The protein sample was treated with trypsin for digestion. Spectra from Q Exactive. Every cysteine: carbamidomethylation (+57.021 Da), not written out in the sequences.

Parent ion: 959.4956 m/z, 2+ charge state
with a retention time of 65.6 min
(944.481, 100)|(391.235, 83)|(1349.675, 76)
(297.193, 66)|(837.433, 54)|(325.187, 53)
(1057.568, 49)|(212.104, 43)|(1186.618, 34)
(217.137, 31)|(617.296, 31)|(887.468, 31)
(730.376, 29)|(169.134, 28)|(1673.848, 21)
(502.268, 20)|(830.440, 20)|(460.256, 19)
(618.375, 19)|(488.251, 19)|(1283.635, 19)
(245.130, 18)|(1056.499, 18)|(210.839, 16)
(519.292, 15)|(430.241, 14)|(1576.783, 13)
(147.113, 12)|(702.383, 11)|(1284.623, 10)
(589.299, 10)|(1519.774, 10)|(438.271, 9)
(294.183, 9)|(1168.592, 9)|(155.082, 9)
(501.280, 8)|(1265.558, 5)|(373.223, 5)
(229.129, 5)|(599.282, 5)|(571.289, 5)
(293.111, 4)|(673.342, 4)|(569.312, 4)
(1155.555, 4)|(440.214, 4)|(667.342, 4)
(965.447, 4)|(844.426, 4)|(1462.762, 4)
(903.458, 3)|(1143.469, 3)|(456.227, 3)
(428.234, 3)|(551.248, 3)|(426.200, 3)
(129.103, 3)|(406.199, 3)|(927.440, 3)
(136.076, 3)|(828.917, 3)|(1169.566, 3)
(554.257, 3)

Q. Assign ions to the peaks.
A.
129.103,y1-H2O
136.076,Y immonium
147.113,y1
155.082,int(PG)
212.104,int(PGG)
217.137,a2
245.130,b2
293.111,int(YE)
294.183,y2
325.187,int(VQP)
373.223,y3-H2O
391.235,y3
406.199,int(IYE)
428.234,a5
440.214,int(PDVQ)
456.227,b5
488.251,int(PGGIY)
501.280,y4-H2O
502.268,y4-NH3
519.292,y4
569.312,b6
617.296,int(PGGIYE)
828.917,y16-NH3^2
830.440,y7
837.433,y16^2
887.468,y8
944.481,y9
1057.568,y10
1168.592,y11-H2O
1169.566,y11-NH3
1186.618,y11
1349.675,y12
1462.762,y13
1519.774,y14
1576.783,y15
1673.848,y16

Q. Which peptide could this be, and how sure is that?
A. LMPGGIYELGGPDVQPFK
Assignment confidence: 0.99